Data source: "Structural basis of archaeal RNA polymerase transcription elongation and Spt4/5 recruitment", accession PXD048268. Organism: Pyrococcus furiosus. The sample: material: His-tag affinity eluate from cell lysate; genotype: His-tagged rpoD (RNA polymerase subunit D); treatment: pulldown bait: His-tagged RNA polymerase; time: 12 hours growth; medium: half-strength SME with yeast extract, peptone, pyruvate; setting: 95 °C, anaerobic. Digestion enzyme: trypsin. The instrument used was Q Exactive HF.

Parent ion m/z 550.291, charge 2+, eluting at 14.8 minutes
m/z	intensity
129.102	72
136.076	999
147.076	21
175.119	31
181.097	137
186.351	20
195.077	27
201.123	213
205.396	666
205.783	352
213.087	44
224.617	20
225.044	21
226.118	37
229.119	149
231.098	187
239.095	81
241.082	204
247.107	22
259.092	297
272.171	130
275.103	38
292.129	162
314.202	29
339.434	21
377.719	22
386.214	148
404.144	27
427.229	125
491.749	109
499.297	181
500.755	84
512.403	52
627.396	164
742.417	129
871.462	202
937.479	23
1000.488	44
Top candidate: VEEDKLNPR
Match probability: 99%
Elemental formula: C46H78N14O17
Theoretical neutral mass: 1098.5669 Da
Matched intensity: 33%
Backbone bonds with an ion: 8 of 8
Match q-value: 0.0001
From protein: Signal recognition particle 19 kDa protein (srp19, Q8TZT9)
Location: 51-59
Protein's organism: Pyrococcus furiosus
What each peak is: 175.119 is y(1) | 201.123 is a(2) | 229.119 is b(2) | 272.171 is y(2) | 314.202 is y(5)²⁺ | 386.214 is y(3) | 427.229 is y(7)-H2O²⁺ | 491.749 is y(8)-H2O²⁺ | 499.297 is y(4) | 500.755 is y(8)²⁺ | 627.396 is y(5) | 742.417 is y(6) | 871.462 is y(7) | 1000.488 is y(8)